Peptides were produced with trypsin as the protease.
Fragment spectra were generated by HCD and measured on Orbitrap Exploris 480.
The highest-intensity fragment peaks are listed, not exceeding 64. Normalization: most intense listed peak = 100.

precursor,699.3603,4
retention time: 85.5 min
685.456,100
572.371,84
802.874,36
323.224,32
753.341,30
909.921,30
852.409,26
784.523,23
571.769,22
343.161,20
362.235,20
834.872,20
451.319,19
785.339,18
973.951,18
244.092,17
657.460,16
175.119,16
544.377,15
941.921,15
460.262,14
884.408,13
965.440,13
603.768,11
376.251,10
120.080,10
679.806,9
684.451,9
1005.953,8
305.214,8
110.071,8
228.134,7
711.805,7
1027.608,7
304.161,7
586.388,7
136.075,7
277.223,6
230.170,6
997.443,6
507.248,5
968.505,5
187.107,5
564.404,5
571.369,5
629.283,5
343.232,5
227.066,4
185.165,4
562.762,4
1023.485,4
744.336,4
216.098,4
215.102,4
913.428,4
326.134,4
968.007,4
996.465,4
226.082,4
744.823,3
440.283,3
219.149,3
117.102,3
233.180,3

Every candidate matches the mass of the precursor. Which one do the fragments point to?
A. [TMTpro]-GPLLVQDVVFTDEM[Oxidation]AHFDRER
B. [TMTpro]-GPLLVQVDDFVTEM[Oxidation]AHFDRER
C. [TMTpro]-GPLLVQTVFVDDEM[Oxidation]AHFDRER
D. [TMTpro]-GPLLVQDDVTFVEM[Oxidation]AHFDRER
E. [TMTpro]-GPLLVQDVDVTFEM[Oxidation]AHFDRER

Answer: A

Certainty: confident
Fragment matches: 110.071 [H immonium], 120.080 [F immonium], 175.119 [y(1)], 187.107 [internal DV-CO], 215.102 [internal DV], 216.098 [internal QD-CO], 228.134 [internal VQ], 244.092 [internal QD], 304.161 [y(2)], 305.214 [tag ion], 343.161 [internal VQD], 362.235 [b(1)], 460.262 [y(3)], 544.377 [a(3)], 571.769 [y(9)-CH4SO 2+], 572.371 [b(3)], 603.768 [y(9) 2+], 657.460 [a(4)], 679.806 [y(11)-CH4SO 2+], 685.456 [b(4)], 711.805 [y(11) 2+], 753.341 [y(12)-CH4SO 2+], 784.523 [b(5)], 785.339 [y(12) 2+], 802.874 [y(13)-CH4SO 2+], 834.872 [y(13) 2+], 852.409 [y(14)-CH4SO 2+], 884.408 [y(14) 2+], 909.921 [y(15)-CH4SO 2+], 913.428 [y(7)-NH3], 941.921 [y(15) 2+], 973.951 [y(16)-CH4SO 2+], 997.443 [y(16)-NH3 2+], 1005.953 [y(16) 2+], 1027.608 [b(7)]